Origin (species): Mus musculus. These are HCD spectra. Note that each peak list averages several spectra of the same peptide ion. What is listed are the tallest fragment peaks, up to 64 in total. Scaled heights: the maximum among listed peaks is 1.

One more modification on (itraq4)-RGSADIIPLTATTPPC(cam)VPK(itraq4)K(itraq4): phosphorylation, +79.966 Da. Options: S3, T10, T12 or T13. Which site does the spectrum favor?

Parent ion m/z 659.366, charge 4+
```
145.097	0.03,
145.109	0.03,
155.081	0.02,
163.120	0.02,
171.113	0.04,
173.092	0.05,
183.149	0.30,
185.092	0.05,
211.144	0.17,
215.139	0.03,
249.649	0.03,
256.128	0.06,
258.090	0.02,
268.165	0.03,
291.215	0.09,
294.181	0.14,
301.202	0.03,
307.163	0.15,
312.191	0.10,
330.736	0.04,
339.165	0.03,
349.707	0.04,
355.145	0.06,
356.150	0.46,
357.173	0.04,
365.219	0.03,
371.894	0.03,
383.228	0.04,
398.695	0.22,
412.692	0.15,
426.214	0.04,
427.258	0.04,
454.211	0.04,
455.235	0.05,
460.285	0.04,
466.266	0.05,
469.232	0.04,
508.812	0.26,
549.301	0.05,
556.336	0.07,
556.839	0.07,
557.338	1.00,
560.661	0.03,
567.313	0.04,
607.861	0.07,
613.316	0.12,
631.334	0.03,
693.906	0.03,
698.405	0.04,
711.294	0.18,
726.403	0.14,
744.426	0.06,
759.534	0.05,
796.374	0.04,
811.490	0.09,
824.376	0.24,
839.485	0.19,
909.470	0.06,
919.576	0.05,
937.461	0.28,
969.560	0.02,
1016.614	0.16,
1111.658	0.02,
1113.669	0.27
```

A fit to b5 2+ at 356.150, b6 at 824.376 and b7 at 937.461 is obtained with S3 and not with T10. Checked against b5 2+ at 356.150, b6 at 824.376 and b7 at 937.461: S3 fits, no fit for T12. b5 2+ at 356.150, b6 at 824.376 and b7 at 937.461 can be explained by S3 but not by T13. The site turns out to be S3: (itraq4)-RGS(ph)ADIIPLTATTPPC(cam)VPK(itraq4)K(itraq4).

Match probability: 99%
Ions assigned: 291.215 is y1, 330.736 is y3 2+, 759.534 is y4, 460.285 is y5 2+, 1016.614 is y6, 508.812 is y6 2+, 1113.669 is y7, 557.338 is y7 2+, 371.894 is y7 3+, 607.861 is y8 2+, 693.906 is y10 2+, 744.426 is y11 2+, 711.294 is b5, 356.150 is b5 2+, 824.376 is b6, 412.692 is b6 2+, 937.461 is b7, 469.232 is b7 2+, 427.258 is b3-H3PO4, 249.649 is b4-H3PO4 2+, 613.316 is b5-H3PO4, 307.163 is b5-H3PO4 2+, 726.403 is b6-H3PO4, 839.485 is b7-H3PO4, 796.374 is a6, 909.470 is a7, 145.097 is int. TA-CO, 155.081 is int. TA-H2O, 173.092 is int. TA, 183.149 is int. IP-CO, 211.144 is int. IP, 215.139 is int. LT, 258.090 is int. PC(cam), 294.181 is int. PLT-H2O, 312.191 is int. PLT, 355.145 is int. PPC(cam), 383.228 is int. PLTA, 454.211 is int. PPC(cam)V, 145.109 is intact tag